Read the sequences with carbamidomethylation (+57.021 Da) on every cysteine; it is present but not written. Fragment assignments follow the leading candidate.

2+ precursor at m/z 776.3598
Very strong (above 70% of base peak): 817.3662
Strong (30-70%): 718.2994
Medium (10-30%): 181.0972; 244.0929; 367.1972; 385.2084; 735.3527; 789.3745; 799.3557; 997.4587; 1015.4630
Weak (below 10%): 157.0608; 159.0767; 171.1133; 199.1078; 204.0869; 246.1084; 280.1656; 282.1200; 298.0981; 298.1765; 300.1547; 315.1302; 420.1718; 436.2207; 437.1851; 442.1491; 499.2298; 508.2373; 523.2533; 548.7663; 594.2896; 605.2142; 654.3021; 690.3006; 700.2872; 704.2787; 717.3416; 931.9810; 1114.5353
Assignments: 735.35 -> y8+ | 282.12 -> b3+ | 442.15 -> b4+ | 605.21 -> b5+ | 718.30 -> b6+ | 817.37 -> b7+ | 1015.46 -> b9+ | 508.24 -> b9++ | 1114.54 -> b10+ | 159.08 -> y2-H2O+ | 246.11 -> y3-H2O+ | 420.17 -> y5-H2O+ | 717.34 -> y8-H2O+ | 700.29 -> b6-H2O+ | 799.36 -> b7-H2O+ | 997.46 -> b9-H2O+ | 499.23 -> b9-H2O++ | 548.77 -> b10-H2O++ | 690.30 -> a6+ | 789.37 -> a7+ | 171.11 -> internal PT-CO | 181.10 -> internal PT-H2O | 199.11 -> internal PT | 280.17 -> internal VPT-H2O | 298.10 -> internal HC | 298.18 -> internal VPT | 385.21 -> internal PTVS | 437.19 -> internal CYL
Candidate sequences:
- GSHCYLVPTVSSSAS (prob. 99%)
Modifications: only the fixed ones
Chemical formula: C65H102N18O24S
Backbone bonds with an ion: 7 of 14
Precursor neutral mass: 1550.705 Da
Residues whose order the peaks leave open: G1-H3, P8-T9, S11-S15

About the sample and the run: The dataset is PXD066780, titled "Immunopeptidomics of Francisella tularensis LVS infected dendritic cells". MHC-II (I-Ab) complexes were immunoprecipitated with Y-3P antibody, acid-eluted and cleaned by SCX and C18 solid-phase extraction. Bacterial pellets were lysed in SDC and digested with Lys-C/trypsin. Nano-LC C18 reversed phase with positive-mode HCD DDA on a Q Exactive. Proteolytic digestion was not part of the sample preparation. The instrument in this experiment was Q Exactive.